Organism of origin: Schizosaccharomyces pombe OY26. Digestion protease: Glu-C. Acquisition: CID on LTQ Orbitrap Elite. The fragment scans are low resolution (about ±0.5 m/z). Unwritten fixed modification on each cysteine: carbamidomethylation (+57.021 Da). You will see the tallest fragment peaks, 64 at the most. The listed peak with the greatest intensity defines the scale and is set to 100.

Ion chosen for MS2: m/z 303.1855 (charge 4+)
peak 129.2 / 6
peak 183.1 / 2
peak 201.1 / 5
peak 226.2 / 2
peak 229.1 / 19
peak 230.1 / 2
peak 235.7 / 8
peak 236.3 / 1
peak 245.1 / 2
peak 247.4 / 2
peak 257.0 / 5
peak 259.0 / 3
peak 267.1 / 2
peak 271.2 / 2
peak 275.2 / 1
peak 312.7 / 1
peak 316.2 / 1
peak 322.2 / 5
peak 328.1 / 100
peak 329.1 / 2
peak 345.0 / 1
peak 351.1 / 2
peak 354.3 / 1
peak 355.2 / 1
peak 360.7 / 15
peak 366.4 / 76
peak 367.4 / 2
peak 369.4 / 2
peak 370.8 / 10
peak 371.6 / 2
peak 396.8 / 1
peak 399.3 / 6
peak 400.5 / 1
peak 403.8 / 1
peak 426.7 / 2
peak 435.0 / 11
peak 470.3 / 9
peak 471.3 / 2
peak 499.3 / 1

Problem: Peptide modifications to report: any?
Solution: None to report.

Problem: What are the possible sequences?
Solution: LDIKAAKPKPE (99%)

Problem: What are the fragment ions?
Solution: 201.1 is a2 | 229.1 is b2 | 235.7 is b4^2 or y4^2 | 245.1 is y2 | 328.1 is y9^3 | 366.4 is y10^3 | 370.8 is y7^2 or b7^2 | 435.0 is y8^2 | 470.3 is y4 or b4